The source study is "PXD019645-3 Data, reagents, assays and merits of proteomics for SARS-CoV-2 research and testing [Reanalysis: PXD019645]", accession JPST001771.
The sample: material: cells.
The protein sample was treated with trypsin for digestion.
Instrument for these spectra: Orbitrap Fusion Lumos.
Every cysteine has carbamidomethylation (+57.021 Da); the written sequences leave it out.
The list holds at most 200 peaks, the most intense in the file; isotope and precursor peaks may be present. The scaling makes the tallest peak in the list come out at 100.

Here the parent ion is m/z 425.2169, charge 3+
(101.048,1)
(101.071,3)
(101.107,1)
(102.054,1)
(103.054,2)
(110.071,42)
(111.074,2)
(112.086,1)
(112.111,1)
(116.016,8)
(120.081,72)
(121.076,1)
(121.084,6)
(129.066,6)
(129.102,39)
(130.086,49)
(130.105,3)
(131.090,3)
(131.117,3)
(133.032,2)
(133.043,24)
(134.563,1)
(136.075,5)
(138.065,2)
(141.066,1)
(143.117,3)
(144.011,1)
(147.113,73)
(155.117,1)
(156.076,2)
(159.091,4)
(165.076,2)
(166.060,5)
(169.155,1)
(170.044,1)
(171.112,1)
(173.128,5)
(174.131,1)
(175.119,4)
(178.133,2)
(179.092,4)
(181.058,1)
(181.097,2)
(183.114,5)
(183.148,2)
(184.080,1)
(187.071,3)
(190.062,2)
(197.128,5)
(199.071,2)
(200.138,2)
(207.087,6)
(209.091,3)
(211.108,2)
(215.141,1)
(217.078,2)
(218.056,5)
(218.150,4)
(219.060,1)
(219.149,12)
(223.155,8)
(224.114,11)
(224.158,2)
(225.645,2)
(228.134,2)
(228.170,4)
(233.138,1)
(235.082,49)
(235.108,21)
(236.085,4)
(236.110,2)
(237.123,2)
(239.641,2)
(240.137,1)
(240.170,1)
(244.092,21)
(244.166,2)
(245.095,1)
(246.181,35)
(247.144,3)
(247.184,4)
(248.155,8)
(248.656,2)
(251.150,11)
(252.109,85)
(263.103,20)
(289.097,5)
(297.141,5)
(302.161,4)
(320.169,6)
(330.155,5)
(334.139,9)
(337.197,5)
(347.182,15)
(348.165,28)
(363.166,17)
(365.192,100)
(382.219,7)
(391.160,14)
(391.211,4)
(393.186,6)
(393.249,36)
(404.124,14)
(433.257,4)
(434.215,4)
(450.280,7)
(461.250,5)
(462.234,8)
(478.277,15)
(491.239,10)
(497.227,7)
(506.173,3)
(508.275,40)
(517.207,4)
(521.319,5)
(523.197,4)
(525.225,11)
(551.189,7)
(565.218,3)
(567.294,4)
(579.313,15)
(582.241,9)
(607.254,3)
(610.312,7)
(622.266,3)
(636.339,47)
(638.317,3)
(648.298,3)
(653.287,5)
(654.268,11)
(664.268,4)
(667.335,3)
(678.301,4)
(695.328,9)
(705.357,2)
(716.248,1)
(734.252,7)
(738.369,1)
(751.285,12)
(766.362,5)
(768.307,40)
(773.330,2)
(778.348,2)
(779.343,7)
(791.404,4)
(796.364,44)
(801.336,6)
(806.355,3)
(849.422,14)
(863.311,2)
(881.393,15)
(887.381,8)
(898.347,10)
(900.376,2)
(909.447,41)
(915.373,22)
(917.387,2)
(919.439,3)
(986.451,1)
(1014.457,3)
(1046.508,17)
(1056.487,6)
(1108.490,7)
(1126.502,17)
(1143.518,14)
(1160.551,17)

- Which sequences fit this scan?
  LNHLCGADFVK
ID confidence: 0.99

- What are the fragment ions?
  101.071 (int. GA-CO); 101.107 (K immonium); 110.071 (H immonium); 111.074 (H immonium iso1); 120.081 (F immonium); 121.084 (F immonium iso1); 129.066 (int. GA); 129.102 (y1-H2O); 130.086 (y1-NH3); 130.105 (y1-H2O iso1); 131.090 (y1-NH3 iso1); 133.043 (C(cam) immonium); 147.113 (y1); 187.071 (int. AD); 197.128 (y3++); 200.138 (a2); 211.108 (b2-NH3); 219.149 (int. FV-CO); 223.155 (int. HL-CO); 224.114 (int. NH-CO); 224.158 (int. HL-CO iso1); 228.134 (b2); 228.170 (y2-H2O); 235.108 (int. DF-CO); 236.110 (int. DF-CO iso1); 239.641 (b4++); 244.092 (int. GAD); 245.095 (int. GAD iso1); 246.181 (y2); 247.144 (int. FV); 247.184 (y2 iso1); 251.150 (int. HL); 252.109 (int. NH); 263.103 (int. DF); 289.097 (int. CGA); 334.139 (int. ADF); 337.197 (a3); 347.182 (b3-H2O); 348.165 (b6++); 365.192 (b3); 391.160 (int. GADF); 393.249 (y3); 404.124 (int. CGAD); 450.280 (a4); 461.250 (b4-NH3); 478.277 (b4); 508.275 (y4); 525.225 (int. NHLC); 579.313 (y5); 636.339 (y6); 667.335 (a6); 678.301 (b6-NH3); 695.328 (b6); 738.369 (a7); 766.362 (b7); 778.348 (y7-H2O); 779.343 (y7-NH3); 796.364 (y7); 881.393 (b8); 909.447 (y8); 1046.508 (y9); 1143.518 (y10-NH3); 1160.551 (y10)